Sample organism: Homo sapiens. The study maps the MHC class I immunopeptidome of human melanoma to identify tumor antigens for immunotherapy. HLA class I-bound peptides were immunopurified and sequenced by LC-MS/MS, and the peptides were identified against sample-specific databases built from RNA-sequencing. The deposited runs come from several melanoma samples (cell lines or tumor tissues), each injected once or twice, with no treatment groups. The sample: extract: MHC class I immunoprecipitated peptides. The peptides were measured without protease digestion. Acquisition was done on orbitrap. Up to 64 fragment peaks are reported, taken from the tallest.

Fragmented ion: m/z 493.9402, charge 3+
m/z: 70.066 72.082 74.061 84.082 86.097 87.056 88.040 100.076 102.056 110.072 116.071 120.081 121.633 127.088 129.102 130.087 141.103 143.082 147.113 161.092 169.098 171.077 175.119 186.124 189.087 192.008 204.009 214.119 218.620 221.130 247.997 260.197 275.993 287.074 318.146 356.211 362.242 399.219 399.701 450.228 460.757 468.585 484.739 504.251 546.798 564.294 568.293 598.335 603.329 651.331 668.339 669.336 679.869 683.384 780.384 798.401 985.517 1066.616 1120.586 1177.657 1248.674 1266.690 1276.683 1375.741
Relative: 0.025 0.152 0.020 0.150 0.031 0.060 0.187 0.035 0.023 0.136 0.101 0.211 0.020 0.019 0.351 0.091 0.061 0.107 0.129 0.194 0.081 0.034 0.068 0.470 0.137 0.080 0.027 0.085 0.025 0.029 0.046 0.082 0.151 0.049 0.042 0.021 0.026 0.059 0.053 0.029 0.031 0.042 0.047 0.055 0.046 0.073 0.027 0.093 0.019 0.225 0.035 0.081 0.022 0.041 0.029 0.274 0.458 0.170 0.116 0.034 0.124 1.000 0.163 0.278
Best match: NVAEHQRKQEIK (0.99)
Modifications: none; Monoisotopic mass: 1478.7954 Da; Precursor error: +2.3 ppm; Explained intensity: 45%; Bonds covered: 6 of 11; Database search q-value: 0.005; Source protein: Epidermal growth factor receptor kinase substrate 8 (EPS8, Q12929); Residues: 462-473; Organism: Homo sapiens
Fragment assignments: imm V 72.08, y1++ 74.06, imm K-NH3 84.08, imm L/I 86.10, a1+ 87.06, imm E 102.06, imm H 110.07, y1-H2O+ 129.10, y1-NH3+ 130.09, y1+ 147.11, a2+ 186.12, b2+ 214.12, y2+ 260.20, y9++ 598.34, y11++ 683.38, y8+ 1066.62, y10-H2O+ 1248.67, y10+ 1266.69